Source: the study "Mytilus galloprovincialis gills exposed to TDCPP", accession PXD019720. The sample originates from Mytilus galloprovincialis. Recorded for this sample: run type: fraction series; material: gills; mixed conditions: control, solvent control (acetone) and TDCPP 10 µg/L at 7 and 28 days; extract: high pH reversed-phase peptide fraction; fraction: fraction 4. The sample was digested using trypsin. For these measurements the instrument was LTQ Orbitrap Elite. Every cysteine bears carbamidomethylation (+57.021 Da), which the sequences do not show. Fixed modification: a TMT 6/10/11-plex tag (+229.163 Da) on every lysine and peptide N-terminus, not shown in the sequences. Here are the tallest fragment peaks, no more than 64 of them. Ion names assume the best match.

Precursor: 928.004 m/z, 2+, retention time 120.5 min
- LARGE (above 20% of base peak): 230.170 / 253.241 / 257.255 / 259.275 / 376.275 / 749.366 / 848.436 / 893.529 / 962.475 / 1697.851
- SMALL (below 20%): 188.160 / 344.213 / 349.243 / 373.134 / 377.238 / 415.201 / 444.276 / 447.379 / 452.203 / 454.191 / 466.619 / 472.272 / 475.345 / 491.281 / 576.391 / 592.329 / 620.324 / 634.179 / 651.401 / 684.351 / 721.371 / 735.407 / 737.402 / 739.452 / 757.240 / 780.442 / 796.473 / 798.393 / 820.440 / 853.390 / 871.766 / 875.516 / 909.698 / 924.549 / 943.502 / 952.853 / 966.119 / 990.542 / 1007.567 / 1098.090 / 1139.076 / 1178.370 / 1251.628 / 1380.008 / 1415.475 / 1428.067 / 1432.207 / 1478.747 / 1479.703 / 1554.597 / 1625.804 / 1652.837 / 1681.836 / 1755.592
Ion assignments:
- 376.275: y1
- 475.345: y2
- 576.391: y3
- 739.452: y4
- 796.473: y5
- 893.529: y6
- 1007.567: y7
- 377.238: b1
- 491.281: b2
- 620.324: b3
- 749.366: b4
- 848.436: b5
- 962.475: b6
- 875.516: y6-H2O
- 990.542: y7-NH3
- 349.243: a1
- 592.329: a3
- 721.371: a4
- 820.440: a5
- 373.134: int(NEE)
- 230.170: tag ion
What it could be: {"FNEEVNPGYTVK": "99%"}
Formula: C79[13C]8H133N17[15N]2O25; Share of listed intensity explained: 48%; Cleavages seen: 11 of 11; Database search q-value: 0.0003; Measured neutral mass: 1853.993 Da; Order not fixed by the main ion series: none
Likely co-fragmented peptide: NQPDNIYEFGAK (2+), giving b2 472.272, y4 651.401, b4 684.351, y5 780.442, b5 798.393, y6 943.502